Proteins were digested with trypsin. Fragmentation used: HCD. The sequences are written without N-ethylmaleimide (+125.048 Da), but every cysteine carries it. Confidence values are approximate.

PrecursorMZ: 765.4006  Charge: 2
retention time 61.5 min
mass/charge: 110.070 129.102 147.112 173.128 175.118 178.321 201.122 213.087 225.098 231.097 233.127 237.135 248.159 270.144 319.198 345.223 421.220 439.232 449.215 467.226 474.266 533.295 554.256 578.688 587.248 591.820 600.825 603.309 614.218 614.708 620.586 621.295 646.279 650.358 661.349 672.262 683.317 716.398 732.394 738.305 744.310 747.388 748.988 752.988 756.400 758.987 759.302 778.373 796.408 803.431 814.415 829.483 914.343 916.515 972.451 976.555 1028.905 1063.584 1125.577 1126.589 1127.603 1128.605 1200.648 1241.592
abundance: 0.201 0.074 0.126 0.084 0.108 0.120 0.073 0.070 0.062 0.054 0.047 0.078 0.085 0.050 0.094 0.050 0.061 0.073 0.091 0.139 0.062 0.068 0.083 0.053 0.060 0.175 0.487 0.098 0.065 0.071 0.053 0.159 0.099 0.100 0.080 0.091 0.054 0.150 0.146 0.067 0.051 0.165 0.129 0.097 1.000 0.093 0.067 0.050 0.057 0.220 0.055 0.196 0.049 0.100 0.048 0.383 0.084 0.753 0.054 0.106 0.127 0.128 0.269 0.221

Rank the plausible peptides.
ETVHSFLLEEAVR
Estimated probability: 99%
Competing matches: n/a

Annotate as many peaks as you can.
110.070 (Imm-H) | 173.128 (internal TV-CO) | 175.118 (y1) | 201.122 (internal TV) | 213.087 (b2-H2O) | 225.098 (internal HS) | 231.097 (b2) | 237.135 (internal VH) | 345.223 (y3) | 439.232 (a4) | 449.215 (b4-H2O) | 467.226 (b4) | 474.266 (y4) | 554.256 (b5) | 591.820 (y10-H2O(2+)) | 600.825 (y10(2+)) | 603.309 (y5) | 650.358 (y11(2+)) | 683.317 (b6-H2O) | 716.398 (y6) | 756.400 (p-H2O(2+)) | 796.408 (b7-H2O) | 814.415 (b7) | 829.483 (y7) | 976.555 (y8) | 1063.584 (y9) | 1200.648 (y10)

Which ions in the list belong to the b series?
b2, b4, b5 and b7.

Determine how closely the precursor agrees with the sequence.
Using the theoretical m/z of 765.4016, one obtains an error of -1.2 ppm.